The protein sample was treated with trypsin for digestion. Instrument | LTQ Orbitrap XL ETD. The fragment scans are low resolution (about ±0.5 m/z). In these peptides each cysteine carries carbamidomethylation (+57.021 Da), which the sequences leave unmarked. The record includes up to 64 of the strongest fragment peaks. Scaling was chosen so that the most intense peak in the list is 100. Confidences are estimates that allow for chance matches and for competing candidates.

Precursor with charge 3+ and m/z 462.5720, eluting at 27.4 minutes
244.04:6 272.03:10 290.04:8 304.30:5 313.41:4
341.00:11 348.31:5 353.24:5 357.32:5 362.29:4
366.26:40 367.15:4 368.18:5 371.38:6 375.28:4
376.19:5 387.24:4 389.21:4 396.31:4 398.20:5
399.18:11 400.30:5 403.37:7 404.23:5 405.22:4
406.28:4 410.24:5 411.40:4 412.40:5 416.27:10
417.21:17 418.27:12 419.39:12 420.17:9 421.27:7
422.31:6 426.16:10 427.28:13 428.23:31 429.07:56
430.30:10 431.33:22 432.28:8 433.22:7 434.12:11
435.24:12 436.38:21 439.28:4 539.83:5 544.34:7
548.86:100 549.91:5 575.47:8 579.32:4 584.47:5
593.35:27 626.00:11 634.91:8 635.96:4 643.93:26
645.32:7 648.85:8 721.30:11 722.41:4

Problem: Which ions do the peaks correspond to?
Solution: 434.12 [b4-H2O]; 435.24 [b4-NH3]; 544.34 [y5]; 593.35 [y11++]; 643.93 [y12++]; 645.32 [y6]

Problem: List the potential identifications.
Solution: VTNHDSSTNGLIK (high)

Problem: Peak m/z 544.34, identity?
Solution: The peak at m/z 544.34 comes from y5, that is, the last 5 residues (NGLIK), charge 1+.

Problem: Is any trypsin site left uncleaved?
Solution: Missed cleavages: none.

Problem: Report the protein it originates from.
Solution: Glucose-6-phosphate isomerase (TCDM_05039, V5DG44), residues 588 to 600.